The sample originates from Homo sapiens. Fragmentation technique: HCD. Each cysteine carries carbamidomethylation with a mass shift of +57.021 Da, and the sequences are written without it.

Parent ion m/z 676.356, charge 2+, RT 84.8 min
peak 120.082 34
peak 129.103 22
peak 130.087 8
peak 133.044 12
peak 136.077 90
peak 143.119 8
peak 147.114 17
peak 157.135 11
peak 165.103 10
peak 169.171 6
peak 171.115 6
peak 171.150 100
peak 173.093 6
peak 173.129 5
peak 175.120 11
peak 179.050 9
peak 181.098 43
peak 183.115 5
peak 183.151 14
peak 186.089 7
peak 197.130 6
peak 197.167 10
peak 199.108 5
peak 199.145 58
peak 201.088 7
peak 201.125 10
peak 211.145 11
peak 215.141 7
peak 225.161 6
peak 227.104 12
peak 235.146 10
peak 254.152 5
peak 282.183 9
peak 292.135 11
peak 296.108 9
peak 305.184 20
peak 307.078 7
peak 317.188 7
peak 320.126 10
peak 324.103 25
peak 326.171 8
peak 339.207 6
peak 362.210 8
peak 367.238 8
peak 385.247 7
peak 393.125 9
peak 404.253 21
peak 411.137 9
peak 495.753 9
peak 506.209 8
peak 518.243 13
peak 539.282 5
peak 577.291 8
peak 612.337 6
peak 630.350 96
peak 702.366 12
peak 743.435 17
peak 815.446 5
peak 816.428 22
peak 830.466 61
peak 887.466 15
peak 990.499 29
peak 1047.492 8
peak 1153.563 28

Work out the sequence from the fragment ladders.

The precursor ion (m/z 676.356, charge 2+) has a neutral mass of 1350.697 Da.

y ions read from the C-terminal end; the starting point is water plus a proton (19.018):
y1 147.114: +128.096 = K
y3 305.184: +158.070 = a gap that fits A + S, or G + T (order open)
y4 404.253: +99.069 = V
y6 630.350: +226.097 = a gap that fits E + P (order open)
y7 743.435: +113.085 = L/I
y8 830.466: +87.031 = S
y9 990.499: +160.033 = C(+57.02)
y10 1153.563: +163.064 = Y
The gap from the last y ion to the whole peptide (MH+) is 198.14, which corresponds to possibly V + V

Reading from the N-terminal end, the b series starts at a proton (1.007):
b2 199.145: +198.138 = possibly V + V
b3 362.210: +163.065 = Y

Together the steps give (198.138 Da)YCSL(226.097 Da)V(158.070 Da)K, with each open stretch written as its mass. L = Leu or Ile.

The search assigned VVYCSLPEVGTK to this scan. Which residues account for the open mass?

- VV: calculated 198.137, observed 198.138
- PE: calculated 226.095, observed 226.097
- GT: calculated 158.069, observed 158.070
Whole peptide: calculated 1350.685 Da, measured 1350.697.

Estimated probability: 0.99
Assignments: 129.103 = y1-H2O | 130.087 = y1-NH3 | 133.044 = immonium C(cam) | 136.077 = immonium Y | 147.114 = y1 | 171.150 = a2 | 173.129 = internal SL-CO | 183.115 = internal SL-H2O | 183.151 = internal LP-CO | 199.108 = internal PE-CO | 199.145 = b2 | 201.125 = internal SL | 211.145 = internal LP | 227.104 = internal PE | 296.108 = internal YC-CO | 305.184 = y3 | 324.103 = internal YC | 326.171 = internal PEV | 362.210 = b3 | 393.125 = internal YCS-H2O | 404.253 = y4 | 411.137 = internal YCS | 495.753 = y9++ | 577.291 = y10++ | 612.337 = y6-H2O | 630.350 = y6 | 743.435 = y7 | 830.466 = y8 | 990.499 = y9 | 1153.563 = y10